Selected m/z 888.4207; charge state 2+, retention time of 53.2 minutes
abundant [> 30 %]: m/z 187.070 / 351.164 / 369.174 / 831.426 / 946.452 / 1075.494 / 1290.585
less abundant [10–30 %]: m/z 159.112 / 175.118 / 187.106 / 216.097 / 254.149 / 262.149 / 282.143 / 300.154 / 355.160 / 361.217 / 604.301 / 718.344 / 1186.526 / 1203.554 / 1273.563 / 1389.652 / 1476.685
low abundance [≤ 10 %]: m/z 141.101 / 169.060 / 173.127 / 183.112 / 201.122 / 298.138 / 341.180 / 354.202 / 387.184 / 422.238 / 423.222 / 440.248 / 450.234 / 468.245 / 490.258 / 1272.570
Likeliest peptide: EGLSVSQEDLNNEVSR
Confidence: near certain, 99%
PTMs: none; Formula: C71H118N22O31; Share of listed intensity explained: 82%; Bonds covered: 14 of 15; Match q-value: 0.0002; Source protein: Trigger factor (tig, A0A0K2G6S9); Organism: Nitrospira moscoviensis; Precursor neutral mass: 1774.827 Da
Peak assignments: [(1290.59, "y11"), (831.43, "y7"), (369.17, "b4-18"), (1075.49, "y9"), (187.07, "b2"), (946.45, "y8"), (1203.55, "y10"), (718.34, "y6"), (262.15, "y2"), (361.22, "y3"), (1389.65, "y12"), (159.11, "internal-SV-28"), (1476.69, "y13"), (604.30, "y5"), (1273.56, "y11-17"), (300.15, "b3"), (282.14, "b3-18"), (175.12, "y1"), (187.11, "internal-SV"), (1186.53, "y10-17"), (216.10, "internal-SQ"), (183.11, "internal-LS-18"), (169.06, "b2-18"), (387.18, "b4"), (490.26, "y4"), (468.25, "b5-18"), (1272.57, "y11-18"), (201.12, "internal-LS"), (173.13, "internal-LS-28")]

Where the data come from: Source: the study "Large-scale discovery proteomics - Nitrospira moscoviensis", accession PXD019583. In terms of species, the sample is from Nitrospira moscoviensis. The proteins underwent trypsin digestion. Data were collected on Q Exactive.